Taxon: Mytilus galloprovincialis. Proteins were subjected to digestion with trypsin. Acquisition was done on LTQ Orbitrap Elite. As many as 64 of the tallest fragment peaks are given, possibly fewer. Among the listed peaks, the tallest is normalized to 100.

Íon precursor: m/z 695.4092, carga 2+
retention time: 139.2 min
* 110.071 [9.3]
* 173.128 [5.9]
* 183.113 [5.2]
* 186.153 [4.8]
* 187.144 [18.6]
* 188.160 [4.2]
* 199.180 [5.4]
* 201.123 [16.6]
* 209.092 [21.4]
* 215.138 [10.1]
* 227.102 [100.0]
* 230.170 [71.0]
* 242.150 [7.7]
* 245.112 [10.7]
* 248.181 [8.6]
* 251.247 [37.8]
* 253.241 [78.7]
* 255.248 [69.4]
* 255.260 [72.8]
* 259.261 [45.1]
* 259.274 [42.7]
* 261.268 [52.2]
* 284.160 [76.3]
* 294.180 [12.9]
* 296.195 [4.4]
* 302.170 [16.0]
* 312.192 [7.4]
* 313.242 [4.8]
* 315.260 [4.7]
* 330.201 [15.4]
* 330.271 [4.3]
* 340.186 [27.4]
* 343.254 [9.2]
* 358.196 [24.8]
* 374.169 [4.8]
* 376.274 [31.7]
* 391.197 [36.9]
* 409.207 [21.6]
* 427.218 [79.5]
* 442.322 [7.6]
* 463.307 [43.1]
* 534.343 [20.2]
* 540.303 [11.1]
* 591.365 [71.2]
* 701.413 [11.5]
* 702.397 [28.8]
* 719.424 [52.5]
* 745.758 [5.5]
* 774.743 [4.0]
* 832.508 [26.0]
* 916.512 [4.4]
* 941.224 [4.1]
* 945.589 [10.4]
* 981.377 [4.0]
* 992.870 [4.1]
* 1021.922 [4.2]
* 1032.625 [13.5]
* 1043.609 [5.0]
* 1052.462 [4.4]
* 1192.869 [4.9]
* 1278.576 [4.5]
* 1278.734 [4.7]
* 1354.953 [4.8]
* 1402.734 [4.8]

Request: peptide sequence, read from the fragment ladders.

With m/z 695.4092 and charge 2+, the precursor has a neutral mass of 1388.804 Da.

From a start of water plus a proton (19.018), the y ions read from the C-terminal end:
y1 376.274: +357.256 = K(+229.16)
y2 463.307: +87.033 = S
y3 534.343: +71.036 = A
y4 591.365: +57.022 = G
y5 719.424: +128.059 = Q
y6 832.508: +113.084 = L/I
y7 945.589: +113.081 = L/I
y8 1032.625: +87.036 = S
End of the y ladder to MH+: 357.19 = a gap that this step does not resolve

For the b series, read from the N-terminus and start from a proton (1.007):
b2 245.112: +244.105 = a mass that would fit F + P, or L/I + M, or M(+15.99) + P
b3 358.196: +113.084 = L/I

Together the steps give {244.105}LSLLQGASK[TMT6plex], with each open stretch written as its mass. Leu and Ile weigh the same, so both are written L.

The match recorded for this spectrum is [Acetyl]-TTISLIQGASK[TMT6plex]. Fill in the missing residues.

Gap 244.105 -> [Acetyl]-TT (244.106)
The whole peptide comes to 1388.808 Da, against 1388.804 measured.

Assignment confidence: 0.99
Ions assigned: [(173.13, "internal IS-CO"), (183.11, "internal IS-H2O"), (187.14, "internal TI-CO"), (201.12, "internal IS"), (215.14, "internal TI"), (227.10, "b2-H2O+"), (230.17, "cleaved tag"), (242.15, "internal IQ"), (245.11, "b2+"), (284.16, "internal TIS-H2O"), (302.17, "internal TIS"), (330.20, "a3+"), (340.19, "b3-H2O+"), (358.20, "b3+"), (376.27, "y1+"), (427.22, "b4-H2O+"), (463.31, "y2+"), (534.34, "y3+"), (540.30, "b5-H2O+"), (591.37, "y4+"), (701.41, "y5-H2O+"), (702.40, "y5-NH3+"), (719.42, "y5+"), (832.51, "y6+"), (945.59, "y7+"), (1032.63, "y8+")]